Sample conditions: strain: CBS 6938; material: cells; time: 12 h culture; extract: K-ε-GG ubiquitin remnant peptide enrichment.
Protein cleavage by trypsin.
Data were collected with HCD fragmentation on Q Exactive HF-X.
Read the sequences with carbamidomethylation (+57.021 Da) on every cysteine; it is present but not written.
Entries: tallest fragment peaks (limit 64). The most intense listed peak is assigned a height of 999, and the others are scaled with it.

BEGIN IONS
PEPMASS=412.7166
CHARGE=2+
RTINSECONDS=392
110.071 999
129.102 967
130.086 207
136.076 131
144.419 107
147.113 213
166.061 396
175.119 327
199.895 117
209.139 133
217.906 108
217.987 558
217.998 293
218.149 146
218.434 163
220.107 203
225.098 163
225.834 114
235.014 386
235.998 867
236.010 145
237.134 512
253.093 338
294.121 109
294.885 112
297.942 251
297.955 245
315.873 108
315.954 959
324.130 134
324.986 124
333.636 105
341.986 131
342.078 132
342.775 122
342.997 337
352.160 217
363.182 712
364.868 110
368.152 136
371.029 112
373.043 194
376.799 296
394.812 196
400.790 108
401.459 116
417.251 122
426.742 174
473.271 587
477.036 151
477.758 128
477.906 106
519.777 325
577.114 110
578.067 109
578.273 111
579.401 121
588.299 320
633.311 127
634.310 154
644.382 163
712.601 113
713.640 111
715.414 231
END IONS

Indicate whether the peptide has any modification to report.
None to report.

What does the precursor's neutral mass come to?
M = (m/z − 1.00728) × 2 = 823.419 Da.

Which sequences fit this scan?
VHDPSAAK
ID confidence: firm

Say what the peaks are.
y(1) at 147.113 | y(2) at 218.149 | y(5) at 473.271 | y(6) at 588.299 | y(7)++ at 363.182 | b(2) at 237.134 | b(3) at 352.160 | y(1)-H2O at 129.102 | y(1)-NH3 at 130.086 | a(2) at 209.139 | H immonium at 110.071

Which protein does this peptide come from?
Ribonucleotide reductase small subunit (A0A0F7SFI9), residues 366 to 373.

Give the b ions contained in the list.
b2 and b3.

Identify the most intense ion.
Assignment for m/z 110.071: H immonium, i.e. the immonium ion of histidine.